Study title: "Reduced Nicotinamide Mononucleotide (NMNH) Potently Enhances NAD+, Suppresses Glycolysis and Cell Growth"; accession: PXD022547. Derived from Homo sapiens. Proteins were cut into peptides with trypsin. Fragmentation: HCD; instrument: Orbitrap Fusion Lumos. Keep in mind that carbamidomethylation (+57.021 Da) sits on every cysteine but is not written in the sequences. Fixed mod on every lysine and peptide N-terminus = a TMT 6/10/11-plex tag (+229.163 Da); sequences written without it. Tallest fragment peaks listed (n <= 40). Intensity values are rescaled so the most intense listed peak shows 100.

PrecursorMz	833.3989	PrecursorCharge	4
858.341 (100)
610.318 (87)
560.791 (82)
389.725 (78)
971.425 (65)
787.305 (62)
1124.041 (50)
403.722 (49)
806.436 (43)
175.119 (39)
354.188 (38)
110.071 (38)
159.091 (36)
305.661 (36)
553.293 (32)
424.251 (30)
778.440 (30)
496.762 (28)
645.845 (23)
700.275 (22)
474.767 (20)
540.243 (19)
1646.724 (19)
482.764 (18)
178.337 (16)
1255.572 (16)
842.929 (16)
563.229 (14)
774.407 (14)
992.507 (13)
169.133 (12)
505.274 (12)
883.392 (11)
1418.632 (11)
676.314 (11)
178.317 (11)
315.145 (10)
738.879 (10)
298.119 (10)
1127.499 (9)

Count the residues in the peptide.
Residues: 27.

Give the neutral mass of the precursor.
3329.566 Da, which is the difference m/z − 1.00728 multiplied by 4.

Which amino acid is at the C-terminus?
Residue: arginine (R).

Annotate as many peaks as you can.
175.119,y1 +R
540.243,y4 +SYD
700.275,y5 +C
787.305,y6 +S
858.341,y7 +A
971.425,y8 +L
1255.572,y11 +GNI
1418.632,y12 +Y
1646.724,y14 +PM
424.251,b2 +GH
553.293,b3 +E
610.318,b4 +G
305.661,b4^2+
354.188,b5^2+ +P
806.436,b6 +V
403.722,b6^2+
992.507,b7 +W
496.762,b7^2+
560.791,b8^2+ +Q
645.845,b10^2+ +VA
738.879,b11^2+ +W
774.407,b12^2+ +A
842.929,b13^2+ +H
1124.041,b18^2+
883.392,y15-18^2+
778.440,a6
315.145,internal-WQ
563.229,internal-PMYGN
676.314,internal-PMYGNI
110.071,imm(H)
159.091,imm(W)

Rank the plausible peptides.
GHEGPVWQVAWAHPMYGNILASCSYDR 99%

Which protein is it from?
Protein SEC13 homolog (SEC13, P55735), residues 55 to 81.

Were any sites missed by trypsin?
No.

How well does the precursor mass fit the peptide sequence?
Error in ppm: -1.1 (calculated m/z 833.3998).